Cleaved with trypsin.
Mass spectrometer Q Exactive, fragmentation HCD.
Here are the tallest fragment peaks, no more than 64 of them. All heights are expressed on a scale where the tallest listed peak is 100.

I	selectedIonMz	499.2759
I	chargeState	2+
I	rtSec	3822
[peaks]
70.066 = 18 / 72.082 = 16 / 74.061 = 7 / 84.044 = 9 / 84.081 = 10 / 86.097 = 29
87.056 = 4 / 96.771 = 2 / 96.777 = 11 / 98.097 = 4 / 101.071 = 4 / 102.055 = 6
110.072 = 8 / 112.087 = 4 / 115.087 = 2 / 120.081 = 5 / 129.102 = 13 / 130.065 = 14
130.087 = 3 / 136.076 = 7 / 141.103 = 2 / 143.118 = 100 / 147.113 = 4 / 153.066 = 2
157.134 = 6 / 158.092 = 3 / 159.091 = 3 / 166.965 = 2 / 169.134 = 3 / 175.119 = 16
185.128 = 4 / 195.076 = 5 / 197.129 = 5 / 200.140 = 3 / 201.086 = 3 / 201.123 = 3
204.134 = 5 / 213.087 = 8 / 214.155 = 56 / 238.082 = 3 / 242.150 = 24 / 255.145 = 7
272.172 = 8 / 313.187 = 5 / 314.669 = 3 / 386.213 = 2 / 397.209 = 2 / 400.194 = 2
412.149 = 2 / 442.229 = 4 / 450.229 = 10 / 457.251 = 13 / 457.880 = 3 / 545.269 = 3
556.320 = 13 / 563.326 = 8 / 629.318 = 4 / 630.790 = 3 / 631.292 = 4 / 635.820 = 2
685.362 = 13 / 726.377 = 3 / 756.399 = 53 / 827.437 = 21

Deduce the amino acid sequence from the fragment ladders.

From precursor m/z 499.2759 and charge 2+, the neutral mass comes to 996.537 Da.

The y series goes from the C-terminus, and its starting value is water plus a proton (19.018):
y1 175.119: +156.101 = R
y2 272.172: +97.053 = P
y3 386.213: +114.041 = N
y4 457.251: +71.038 = A
y5 556.320: +99.069 = V
y6 685.362: +129.042 = E
y7 756.399: +71.037 = A
y8 827.437: +71.038 = A
Spacing between the final y ion and MH+: 170.11 = L/I with the terminal +57.02

b series from the N-terminal end, starting value H+ (1.007):
b2 242.150: +241.143 = perhaps L/I + Q (order unknown)
b3 313.187: +71.037 = A
b4 442.229: +129.042 = E
b? 726.377: +284.148 = perhaps Q + R (order unknown)
Beyond the last b ion, up to the whole peptide (MH+, less water): 253.16 = perhaps P + R (order unknown)

(cam)-LAAEVANPR, calculated mass 996.535 Da, is the peptide that was matched. The masses do not tell L from I, so that choice is not read from the ladders.

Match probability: 0.85
Peak annotations: a1 143.12, a2 214.16, y7 756.40, immonium L/I 86.10, b2 242.15, y8 827.44, immonium P 70.07, y1 175.12, immonium V 72.08, y5 556.32, y6 685.36, y4 457.25, immonium E-H2O 84.04, y2 272.17, y2-NH3 255.15, immonium E 102.06, b3 313.19, immonium R-NH3 112.09, immonium N 87.06, b4 442.23, b7 726.38, y1-NH3 158.09, int(AE) 201.09, y3 386.21